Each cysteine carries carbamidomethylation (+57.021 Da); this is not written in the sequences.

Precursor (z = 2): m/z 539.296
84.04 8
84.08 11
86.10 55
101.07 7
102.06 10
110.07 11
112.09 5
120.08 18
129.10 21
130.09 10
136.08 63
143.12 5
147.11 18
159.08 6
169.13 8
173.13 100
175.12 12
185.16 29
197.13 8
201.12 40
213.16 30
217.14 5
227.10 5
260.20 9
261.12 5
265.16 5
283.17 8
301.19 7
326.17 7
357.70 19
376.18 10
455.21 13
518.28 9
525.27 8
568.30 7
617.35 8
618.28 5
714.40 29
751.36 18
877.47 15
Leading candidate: TVYPVEELK
Confidence: secure, 99%
Elemental formula: C50H80N10O16
Monoisotopic mass: 1076.5754 Da
Bonds covered: 6 of 8
Neutral mass: 1076.577 Da
Residues the ladder does not order: T1-V2
Peak labels:
- y(1), 147.11
- y(2), 260.20
- y(4), 518.28
- y(5), 617.35
- y(6), 714.40
- y(6)^2, 357.70
- y(7), 877.47
- b(2), 201.12
- y(1)-18, 129.10
- y(1)-17, 130.09
- a(2), 173.13
- PV-28 internal, 169.13
- PV internal, 197.13
- YP internal, 261.12
- PVE internal, 326.17
- PVEE internal, 455.21
- PVEEL internal, 568.30
- Imm-E-18, 84.04
- Imm-K-17, 84.08
- Imm-L/I, 86.10
- Imm-E, 102.06
- Imm-Y, 136.08

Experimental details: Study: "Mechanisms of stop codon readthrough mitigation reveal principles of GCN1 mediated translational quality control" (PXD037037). Species listed for the study: Caenorhabditis elegans and Homo sapiens. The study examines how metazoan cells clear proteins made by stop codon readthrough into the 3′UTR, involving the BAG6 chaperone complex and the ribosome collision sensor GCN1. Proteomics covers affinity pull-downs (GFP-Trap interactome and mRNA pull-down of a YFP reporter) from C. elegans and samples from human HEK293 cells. Protease for the digest: trypsin. Recorded with HCD fragmentation (instrument: Q Exactive HF).